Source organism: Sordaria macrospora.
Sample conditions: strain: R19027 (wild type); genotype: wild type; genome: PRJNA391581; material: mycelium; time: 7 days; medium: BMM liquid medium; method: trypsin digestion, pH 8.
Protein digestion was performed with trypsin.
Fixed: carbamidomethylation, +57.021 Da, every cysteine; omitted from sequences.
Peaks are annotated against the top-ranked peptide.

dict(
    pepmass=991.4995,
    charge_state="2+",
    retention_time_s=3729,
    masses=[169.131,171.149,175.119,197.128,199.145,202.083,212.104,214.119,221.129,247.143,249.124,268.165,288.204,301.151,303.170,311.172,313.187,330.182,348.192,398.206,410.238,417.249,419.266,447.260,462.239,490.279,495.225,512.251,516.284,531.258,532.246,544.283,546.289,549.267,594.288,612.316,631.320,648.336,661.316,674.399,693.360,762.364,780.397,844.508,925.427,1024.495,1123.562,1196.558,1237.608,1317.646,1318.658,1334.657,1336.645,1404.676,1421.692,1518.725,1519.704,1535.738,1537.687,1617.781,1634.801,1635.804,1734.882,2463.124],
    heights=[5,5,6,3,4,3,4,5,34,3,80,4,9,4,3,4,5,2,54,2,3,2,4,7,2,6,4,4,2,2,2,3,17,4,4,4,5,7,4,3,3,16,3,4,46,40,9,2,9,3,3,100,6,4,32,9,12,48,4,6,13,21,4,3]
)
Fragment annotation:
1334.657 → y11
249.124 → b2
348.192 → b3
1535.738 → y13
925.427 → y7
1024.495 → y8
221.129 → a2
1421.692 → y12
1635.804 → y14 isotope
546.289 → y4
762.364 → y6
1634.801 → y14
288.204 → y2
1237.608 → y10
1123.562 → y9
447.260 → b4
648.336 → b6
175.119 → y1
1617.781 → y14-NH3
171.149 → int VV-CO
214.119 → int VN
313.187 → int VVN
311.172 → int PNV
661.316 → y5
212.104 → int PN
419.266 → a4
199.145 → int VV
301.151 → int VNS
1404.676 → y12-NH3
410.238 → int PNVV
202.083 → int NS
247.143 → int FV
330.182 → b3-H2O
417.249 → y3
398.206 → int VNSP
First choice: TFVVNSPNVVYTDEEIR [high, 99%]
Elemental formula: C88H136N22O30
Precursor error: +2.6 ppm
From protein: inositol-3-phosphate synthase (SMACR_06543, A0A8S8ZXD5)
Position in protein: 27-43
Organism: Sordaria macrospora
Observed mass: 1980.984 Da
Order not fixed by the main ion series: T1-F2